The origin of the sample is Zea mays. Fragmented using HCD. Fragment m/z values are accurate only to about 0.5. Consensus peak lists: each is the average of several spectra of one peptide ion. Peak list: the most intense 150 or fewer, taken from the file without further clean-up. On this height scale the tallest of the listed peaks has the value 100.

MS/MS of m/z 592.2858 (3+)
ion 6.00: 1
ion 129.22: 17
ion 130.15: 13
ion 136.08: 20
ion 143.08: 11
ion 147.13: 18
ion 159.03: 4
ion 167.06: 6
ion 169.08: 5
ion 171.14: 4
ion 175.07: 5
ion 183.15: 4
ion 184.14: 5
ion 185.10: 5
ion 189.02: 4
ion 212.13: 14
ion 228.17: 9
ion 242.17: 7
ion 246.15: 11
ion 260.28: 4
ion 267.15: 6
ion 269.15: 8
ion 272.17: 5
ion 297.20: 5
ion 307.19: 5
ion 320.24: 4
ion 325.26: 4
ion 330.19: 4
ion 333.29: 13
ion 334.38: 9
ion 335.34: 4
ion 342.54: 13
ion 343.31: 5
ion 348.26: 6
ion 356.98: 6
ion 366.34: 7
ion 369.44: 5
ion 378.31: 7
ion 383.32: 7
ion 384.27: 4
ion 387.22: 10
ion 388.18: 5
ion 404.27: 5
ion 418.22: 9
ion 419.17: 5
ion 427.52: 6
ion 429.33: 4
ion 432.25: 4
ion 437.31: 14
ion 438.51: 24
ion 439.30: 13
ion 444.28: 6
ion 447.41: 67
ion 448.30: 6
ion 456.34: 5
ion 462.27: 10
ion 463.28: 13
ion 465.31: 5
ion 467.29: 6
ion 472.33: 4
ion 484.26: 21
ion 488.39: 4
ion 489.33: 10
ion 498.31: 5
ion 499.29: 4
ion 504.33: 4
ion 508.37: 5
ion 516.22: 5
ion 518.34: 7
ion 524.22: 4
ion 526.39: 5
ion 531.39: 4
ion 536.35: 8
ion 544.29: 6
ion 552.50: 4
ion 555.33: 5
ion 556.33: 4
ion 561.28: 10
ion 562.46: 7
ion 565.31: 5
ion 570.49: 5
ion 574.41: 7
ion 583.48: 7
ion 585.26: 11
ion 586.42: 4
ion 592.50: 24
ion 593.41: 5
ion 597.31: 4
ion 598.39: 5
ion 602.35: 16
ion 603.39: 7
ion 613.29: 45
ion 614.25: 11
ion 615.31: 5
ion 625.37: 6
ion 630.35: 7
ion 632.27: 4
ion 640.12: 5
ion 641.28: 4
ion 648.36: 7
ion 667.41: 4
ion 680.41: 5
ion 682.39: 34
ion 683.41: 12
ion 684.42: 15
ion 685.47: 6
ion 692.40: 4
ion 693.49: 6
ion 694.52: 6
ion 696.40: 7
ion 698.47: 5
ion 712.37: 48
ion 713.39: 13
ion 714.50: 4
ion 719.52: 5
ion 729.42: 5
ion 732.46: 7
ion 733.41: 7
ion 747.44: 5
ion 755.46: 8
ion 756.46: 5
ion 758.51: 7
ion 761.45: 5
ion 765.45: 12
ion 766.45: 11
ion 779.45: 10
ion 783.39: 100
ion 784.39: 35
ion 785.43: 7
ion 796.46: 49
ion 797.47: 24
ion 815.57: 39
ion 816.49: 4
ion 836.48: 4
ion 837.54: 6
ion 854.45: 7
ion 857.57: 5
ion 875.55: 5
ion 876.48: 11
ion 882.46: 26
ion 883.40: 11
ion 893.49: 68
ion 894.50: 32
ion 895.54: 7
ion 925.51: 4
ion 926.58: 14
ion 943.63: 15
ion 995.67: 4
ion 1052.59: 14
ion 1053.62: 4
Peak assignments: 147.13 -> y1 +K, 246.15 -> y2 +V, 333.29 -> y3 +S, 462.27 -> y4 +E, 625.37 -> y5 +Y, 682.39 -> y6 +G, 796.46 -> y7 +N, 893.49 -> y8 +P, 447.41 -> y8^2, 484.26 -> b4, 613.29 -> b5 +E, 712.37 -> b6 +V, 783.39 -> b7 +A, 882.46 -> b8 +V, 129.22 -> y1-H2O, 228.17 -> y2-H2O, 444.28 -> y4-H2O, 779.45 -> y7-NH3, 876.48 -> y8-NH3, 585.26 -> a5, 755.46 -> y14-H2O^2 or a7, 765.45 -> b14^2 or b7-H2O, 136.08 -> imm. Y, 614.25 -> b5 M+1, 683.41 -> y6 M+1, 713.39 -> b6 M+1, 784.39 -> b7 M+1, 797.47 -> y7 M+1, 883.40 -> b8 M+1, 894.50 -> y8 M+1
Proposed peptide: SC(cam)VHEVAVPNGYESVK
Probability correct: 99%
PTMs: carbamidomethylation on C2
Theoretical neutral mass: 1773.8356 Da